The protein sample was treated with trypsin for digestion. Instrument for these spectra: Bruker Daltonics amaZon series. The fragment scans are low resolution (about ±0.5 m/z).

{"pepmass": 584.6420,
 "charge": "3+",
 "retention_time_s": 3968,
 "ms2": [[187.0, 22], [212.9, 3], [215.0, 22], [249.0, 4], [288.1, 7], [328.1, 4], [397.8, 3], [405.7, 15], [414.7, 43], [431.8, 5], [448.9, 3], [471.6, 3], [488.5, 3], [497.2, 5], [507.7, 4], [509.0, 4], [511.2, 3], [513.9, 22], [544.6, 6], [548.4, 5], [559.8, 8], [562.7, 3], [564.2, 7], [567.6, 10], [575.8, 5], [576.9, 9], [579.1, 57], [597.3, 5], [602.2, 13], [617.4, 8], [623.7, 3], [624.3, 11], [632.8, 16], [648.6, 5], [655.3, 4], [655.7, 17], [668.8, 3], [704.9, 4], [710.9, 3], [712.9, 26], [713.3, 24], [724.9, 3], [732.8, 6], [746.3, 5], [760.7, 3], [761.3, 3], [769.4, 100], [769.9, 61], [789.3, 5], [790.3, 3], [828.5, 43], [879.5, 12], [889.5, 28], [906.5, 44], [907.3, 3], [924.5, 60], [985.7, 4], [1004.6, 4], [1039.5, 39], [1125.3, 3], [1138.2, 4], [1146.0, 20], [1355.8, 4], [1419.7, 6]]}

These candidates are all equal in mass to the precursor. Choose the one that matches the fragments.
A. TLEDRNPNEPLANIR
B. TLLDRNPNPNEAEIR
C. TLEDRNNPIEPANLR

B: TLLDRNPNPNEAEIR.

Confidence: firm
Ion assignments:
288.1 y2
617.4 y5
828.5 y7
414.7 y7++
471.6 y8++
1039.5 y9
655.7 y11++
712.9 y12++
769.4 y13++
215.0 b2
328.1 b3
924.5 b8
632.8 b11++
732.8 b13++
789.3 b14++
906.5 b8-H2O
187.0 a2
405.7 b7++ or y7-H2O++